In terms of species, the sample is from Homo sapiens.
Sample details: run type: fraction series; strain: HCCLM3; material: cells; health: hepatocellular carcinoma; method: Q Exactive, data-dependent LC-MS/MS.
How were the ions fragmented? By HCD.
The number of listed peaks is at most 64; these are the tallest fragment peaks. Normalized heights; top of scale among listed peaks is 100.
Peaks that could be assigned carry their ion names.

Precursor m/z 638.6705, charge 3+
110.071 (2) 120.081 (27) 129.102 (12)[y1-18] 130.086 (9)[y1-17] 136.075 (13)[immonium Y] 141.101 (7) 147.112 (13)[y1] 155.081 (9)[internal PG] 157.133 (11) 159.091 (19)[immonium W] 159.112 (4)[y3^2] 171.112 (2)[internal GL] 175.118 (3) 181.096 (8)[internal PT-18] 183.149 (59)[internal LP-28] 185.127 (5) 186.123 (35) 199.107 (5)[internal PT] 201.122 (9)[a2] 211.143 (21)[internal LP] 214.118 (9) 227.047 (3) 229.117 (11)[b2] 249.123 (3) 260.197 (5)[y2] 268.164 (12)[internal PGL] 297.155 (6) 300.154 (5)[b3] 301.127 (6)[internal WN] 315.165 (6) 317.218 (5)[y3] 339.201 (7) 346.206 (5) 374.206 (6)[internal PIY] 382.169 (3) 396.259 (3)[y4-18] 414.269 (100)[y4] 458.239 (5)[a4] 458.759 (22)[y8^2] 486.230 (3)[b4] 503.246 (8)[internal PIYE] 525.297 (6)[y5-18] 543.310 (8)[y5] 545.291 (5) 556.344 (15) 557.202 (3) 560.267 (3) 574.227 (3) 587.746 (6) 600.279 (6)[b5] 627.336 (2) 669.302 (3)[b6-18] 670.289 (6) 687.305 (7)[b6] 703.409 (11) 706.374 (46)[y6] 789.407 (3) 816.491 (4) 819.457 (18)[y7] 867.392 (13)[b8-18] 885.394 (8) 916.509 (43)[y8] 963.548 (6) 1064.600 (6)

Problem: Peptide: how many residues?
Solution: Residue count: 17.

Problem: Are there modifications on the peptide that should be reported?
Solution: Yes (deamidation on N2).

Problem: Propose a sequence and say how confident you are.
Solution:
1. IN[Deamidated]AWNSPTLPIYEPGLK (99%)